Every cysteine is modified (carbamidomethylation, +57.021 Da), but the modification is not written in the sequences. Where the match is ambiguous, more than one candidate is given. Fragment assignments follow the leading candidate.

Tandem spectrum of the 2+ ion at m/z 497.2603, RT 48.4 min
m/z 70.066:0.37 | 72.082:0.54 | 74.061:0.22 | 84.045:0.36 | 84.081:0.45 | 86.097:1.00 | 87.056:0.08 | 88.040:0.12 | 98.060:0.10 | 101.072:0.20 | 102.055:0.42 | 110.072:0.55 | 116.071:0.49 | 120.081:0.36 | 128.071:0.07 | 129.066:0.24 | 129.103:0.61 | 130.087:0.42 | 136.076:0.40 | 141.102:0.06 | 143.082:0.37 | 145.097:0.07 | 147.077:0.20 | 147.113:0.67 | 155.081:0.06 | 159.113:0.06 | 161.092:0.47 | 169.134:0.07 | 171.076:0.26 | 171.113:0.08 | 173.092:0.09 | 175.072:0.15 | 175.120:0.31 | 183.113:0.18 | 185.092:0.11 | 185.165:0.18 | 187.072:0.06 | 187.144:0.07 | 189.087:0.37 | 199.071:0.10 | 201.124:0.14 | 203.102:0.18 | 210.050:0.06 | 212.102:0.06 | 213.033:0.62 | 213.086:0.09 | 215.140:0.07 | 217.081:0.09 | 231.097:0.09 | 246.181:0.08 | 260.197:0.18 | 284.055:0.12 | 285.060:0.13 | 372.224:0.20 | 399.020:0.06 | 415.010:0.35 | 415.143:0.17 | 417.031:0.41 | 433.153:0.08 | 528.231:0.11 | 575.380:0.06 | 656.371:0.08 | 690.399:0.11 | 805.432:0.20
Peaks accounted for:
y1 +K: 147.113
y2 +L: 260.197
y5 +TTL: 575.380
y6 +D: 690.399
y7 +D: 805.432
b2 +ST: 189.087
y1-18: 129.103
y1-17: 130.087
b2-18: 171.076
a2: 161.092
internal-TDDT: 433.153
immonium T: 74.061
immonium K-17: 84.081
immonium L/I: 86.097
immonium D: 88.040
Possible identities:
1) STDDTTLLK (confidence 99%)
Molecular formula: C41H72N10O18 | Precursor mass error: +3.5 ppm | Cleavages seen: 5 of 8 | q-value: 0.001 | Termini: one end was not made by the enzyme | Order not shown by the fragments: S1-T2, T5-L7

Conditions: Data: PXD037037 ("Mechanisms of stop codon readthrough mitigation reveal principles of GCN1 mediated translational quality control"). Species listed for the study: Caenorhabditis elegans and Homo sapiens. Digestion was done with trypsin. Precursors were fragmented using HCD; instrument: Q Exactive HF.